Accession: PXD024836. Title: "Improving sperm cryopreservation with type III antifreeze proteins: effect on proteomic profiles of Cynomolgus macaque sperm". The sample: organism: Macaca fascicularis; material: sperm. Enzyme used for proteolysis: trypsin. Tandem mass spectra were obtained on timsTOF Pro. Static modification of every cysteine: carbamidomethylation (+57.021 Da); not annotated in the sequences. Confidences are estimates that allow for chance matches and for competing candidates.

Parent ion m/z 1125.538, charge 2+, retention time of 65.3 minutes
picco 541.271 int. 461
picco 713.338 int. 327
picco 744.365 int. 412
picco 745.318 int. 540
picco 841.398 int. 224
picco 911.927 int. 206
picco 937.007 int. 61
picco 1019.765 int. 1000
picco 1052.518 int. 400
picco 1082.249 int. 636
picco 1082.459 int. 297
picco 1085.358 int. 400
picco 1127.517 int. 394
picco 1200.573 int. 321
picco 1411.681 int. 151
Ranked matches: no reliable match